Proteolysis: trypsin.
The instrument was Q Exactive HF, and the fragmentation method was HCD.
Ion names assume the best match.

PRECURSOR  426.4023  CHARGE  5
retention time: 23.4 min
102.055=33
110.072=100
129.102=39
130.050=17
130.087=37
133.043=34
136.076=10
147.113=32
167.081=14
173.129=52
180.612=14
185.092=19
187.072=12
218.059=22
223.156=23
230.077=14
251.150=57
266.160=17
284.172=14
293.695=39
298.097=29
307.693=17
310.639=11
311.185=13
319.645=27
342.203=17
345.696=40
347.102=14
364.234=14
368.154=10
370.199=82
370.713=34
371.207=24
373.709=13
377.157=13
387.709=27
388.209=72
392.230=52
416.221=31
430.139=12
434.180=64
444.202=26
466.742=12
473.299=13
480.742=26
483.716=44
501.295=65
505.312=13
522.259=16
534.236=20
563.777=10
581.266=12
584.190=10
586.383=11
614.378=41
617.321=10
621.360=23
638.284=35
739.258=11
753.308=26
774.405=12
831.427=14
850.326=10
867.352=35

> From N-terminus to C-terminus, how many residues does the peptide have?
Its length is 18 residues.

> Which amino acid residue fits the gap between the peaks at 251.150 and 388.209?
The spacing comes out at 137.059. That corresponds to histidine (H), residue mass 137.059.

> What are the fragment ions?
{"y1 +K": 147.113, "y2 +H": 284.172, "y3 +C[Carbamidomethyl]": 444.202, "y4 +H": 581.266, "y5 +G": 638.284, "y5++": 319.645, "y6 +D": 753.308, "y6++": 377.157, "y7 +N": 867.352, "y7++": 434.180, "y8++ +V": 483.716, "y9++ +T": 534.236, "b2 +HI": 251.150, "b3 +H": 388.209, "b4 +L": 501.295, "b5 +I": 614.378, "b5++": 307.693, "b6 +C[Carbamidomethyl]": 774.405, "b6++": 387.709, "b7 +G": 831.427, "b7++": 416.221, "b8++ +E": 480.742, "y1-H2O": 129.102, "y1-NH3": 130.087, "y2-H2O": 266.160, "y6-H2O++": 368.154, "y7-NH3": 850.326, "b3-H2O": 370.199, "b9-H2O++": 522.259, "a2": 223.156, "a4": 473.299, "a5": 586.383, "int. GE": 187.072, "int. C[Carbamidomethyl]G": 218.059, "int. ND": 230.077, "int. HC[Carbamidomethyl]": 298.097, "int. C[Carbamidomethyl]GE": 347.102, "int. IHL": 364.234, "immonium E": 102.055, "immonium H": 110.072, "immonium C(cam)": 133.043}

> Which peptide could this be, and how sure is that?
HIHLIC[Carbamidomethyl]GETTVNDGHC[Carbamidomethyl]HK (99%)

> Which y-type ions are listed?
y1, y2, y3, y4, y5, y6, y7, y8 and y9.

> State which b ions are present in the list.
b2, b3, b4, b5, b6, b7 and b8.

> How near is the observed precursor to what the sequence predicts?
Since the calculated m/z is 426.4020, the error works out to +0.6 ppm.